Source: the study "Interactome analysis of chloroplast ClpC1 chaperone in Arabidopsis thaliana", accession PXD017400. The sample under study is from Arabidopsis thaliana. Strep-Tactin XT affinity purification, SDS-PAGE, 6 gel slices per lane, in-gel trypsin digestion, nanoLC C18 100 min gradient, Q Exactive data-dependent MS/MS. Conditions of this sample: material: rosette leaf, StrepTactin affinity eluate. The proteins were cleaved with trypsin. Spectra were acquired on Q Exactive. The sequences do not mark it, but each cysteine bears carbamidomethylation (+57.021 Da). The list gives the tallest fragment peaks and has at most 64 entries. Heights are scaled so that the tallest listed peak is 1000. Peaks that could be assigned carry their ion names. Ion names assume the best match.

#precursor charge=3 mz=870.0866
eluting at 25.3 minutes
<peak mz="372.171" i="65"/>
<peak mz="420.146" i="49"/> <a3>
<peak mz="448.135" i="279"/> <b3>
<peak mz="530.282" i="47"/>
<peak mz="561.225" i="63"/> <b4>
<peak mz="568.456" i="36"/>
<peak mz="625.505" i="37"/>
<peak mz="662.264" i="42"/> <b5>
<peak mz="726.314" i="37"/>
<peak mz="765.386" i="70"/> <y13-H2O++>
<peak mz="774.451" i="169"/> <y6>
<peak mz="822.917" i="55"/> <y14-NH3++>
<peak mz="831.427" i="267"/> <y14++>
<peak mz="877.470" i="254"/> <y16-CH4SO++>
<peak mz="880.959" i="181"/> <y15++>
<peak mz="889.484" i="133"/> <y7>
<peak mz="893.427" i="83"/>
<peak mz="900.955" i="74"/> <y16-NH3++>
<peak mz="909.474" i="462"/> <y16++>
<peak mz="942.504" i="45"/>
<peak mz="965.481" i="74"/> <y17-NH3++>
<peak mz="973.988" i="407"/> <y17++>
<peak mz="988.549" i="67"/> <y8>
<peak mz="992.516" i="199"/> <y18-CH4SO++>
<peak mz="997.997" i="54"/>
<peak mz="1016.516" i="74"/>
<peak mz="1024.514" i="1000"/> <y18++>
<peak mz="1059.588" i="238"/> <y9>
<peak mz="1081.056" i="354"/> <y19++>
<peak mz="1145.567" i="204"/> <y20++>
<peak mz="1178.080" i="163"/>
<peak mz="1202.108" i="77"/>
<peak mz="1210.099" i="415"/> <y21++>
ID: [Acetyl]-M[Oxidation]EEITEGVNNM[Oxidation]NLAVDTQKKNR (very strong)
Formula: C105H178N32O41S2
Theoretical neutral mass: 2607.2269 Da
Error: +4.3 ppm
Backbone bonds with an ion: 12 of 21
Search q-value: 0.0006
Protein match: Alba DNA/RNA-binding protein (IRP5, Q9LP53)
Location: 1-22
Protein's organism: Arabidopsis thaliana
Measured neutral mass: 2607.238 Da
Order not fixed by the main ion series: N9-L13, T17-R22